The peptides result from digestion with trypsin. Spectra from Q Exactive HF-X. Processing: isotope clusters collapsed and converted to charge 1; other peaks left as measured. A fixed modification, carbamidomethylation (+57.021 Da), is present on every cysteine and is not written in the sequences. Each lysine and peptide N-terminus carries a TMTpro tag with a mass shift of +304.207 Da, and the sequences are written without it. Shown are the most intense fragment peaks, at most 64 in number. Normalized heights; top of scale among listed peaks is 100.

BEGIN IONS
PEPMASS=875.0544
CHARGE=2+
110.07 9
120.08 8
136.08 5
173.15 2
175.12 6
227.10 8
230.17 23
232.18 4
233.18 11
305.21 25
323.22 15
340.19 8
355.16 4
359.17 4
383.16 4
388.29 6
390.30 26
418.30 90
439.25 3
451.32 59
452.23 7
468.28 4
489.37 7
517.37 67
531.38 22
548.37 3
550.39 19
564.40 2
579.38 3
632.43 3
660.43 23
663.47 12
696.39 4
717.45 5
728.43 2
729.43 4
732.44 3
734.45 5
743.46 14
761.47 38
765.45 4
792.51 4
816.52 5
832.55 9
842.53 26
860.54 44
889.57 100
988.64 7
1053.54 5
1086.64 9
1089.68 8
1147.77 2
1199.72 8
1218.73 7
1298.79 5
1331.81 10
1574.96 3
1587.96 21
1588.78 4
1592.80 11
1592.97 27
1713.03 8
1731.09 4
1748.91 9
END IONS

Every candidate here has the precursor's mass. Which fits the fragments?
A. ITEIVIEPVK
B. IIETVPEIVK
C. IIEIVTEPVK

IIETVPEIVK, choice B.

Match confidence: firm, 99%
Peak annotations:
ion	m/z
internal PE	227.10
whole tag	305.21
internal PEI	340.19
a1+	390.30
b1+	418.30
internal VPEI	439.25
y1+	451.32
b2+	531.38
y2+	550.39
a3+	632.43
b3+	660.43
y3+	663.47
b4-H2O+	743.46
b4+	761.47
y4+	792.51
a5+	832.55
b5-H2O+	842.53
b5+	860.54
y5+	889.57
y6+	988.64
b7+	1086.64
y7+	1089.68
b8+	1199.72
y8+	1218.73
b9+	1298.79
y9+	1331.81